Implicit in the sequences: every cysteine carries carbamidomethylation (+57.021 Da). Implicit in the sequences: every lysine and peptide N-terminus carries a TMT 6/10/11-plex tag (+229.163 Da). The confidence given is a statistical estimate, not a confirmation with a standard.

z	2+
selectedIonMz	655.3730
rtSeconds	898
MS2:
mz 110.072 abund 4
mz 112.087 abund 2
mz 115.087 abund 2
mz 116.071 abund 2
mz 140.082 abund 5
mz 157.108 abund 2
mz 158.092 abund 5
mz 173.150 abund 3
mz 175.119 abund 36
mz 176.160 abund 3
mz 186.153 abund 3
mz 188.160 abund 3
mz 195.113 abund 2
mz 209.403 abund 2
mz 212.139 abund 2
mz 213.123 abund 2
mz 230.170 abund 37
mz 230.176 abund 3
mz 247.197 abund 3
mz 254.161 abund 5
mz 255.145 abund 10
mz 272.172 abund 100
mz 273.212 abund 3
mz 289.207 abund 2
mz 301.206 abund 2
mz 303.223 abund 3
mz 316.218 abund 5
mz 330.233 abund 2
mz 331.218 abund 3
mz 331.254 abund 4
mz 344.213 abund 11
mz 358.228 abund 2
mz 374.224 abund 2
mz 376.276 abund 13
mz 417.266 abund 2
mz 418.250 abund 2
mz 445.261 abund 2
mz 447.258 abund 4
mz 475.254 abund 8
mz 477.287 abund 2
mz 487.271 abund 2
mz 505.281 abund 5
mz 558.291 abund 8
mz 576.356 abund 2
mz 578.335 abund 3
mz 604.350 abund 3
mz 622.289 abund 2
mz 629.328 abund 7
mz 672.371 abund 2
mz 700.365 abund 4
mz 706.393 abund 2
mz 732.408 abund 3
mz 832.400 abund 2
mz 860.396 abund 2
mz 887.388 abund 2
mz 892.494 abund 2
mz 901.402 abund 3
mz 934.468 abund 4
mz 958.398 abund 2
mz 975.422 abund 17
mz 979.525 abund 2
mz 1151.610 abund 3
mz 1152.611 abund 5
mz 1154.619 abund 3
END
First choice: TSSVQSDK
Est. probability: 90%
Alternative assignments: n/a
Modifications: only the fixed ones
Formula: C49[13C]8H98N12[15N]2O20
Precursor mass error: +1.8 ppm
Matched intensity: 22%
Backbone bonds with an ion: 6 of 7
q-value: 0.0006
Observed mass: 1308.731 Da
Ions assigned: 376.28 (y1), 578.34 (y3), 706.39 (y4), 892.49 (y6), 979.53 (y7), 331.22 (b1), 418.25 (b2), 505.28 (b3), 604.35 (b4), 732.41 (b5), 934.47 (b7), 487.27 (b3-18), 303.22 (a1), 477.29 (a3), 576.36 (a4), 230.17 (cleaved tag)

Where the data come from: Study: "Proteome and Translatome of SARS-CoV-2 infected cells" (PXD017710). The sample is from Homo sapiens. Sample conditions: run type: fraction series; material: cells; fraction: 3. Peptides were generated by digestion with trypsin. MS/MS on Q Exactive HF, fragmentation by HCD.